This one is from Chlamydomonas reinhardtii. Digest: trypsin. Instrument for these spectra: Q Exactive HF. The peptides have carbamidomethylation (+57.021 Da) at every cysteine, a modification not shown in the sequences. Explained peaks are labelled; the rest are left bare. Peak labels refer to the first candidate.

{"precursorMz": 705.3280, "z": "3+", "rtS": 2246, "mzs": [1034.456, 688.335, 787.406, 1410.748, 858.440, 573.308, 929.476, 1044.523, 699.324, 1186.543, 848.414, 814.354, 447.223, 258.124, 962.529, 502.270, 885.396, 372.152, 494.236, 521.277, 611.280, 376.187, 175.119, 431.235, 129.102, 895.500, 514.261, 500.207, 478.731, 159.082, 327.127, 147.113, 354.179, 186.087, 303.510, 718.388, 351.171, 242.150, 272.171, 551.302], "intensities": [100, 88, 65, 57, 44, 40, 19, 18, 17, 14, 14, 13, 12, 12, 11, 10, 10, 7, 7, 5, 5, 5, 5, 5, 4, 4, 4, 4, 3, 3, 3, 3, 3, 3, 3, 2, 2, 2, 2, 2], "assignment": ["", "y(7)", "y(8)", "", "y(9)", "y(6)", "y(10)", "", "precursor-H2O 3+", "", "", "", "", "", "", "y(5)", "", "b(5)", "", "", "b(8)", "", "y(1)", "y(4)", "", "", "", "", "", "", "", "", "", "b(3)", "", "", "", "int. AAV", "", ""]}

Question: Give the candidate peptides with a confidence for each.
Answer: AGGDAPAASTEAADAAVDAANAAR
Probability correct: 0.99

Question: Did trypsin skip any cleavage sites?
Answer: No, none.

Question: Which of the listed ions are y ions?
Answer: y1, y4, y5, y6, y7, y8, y9 and y10.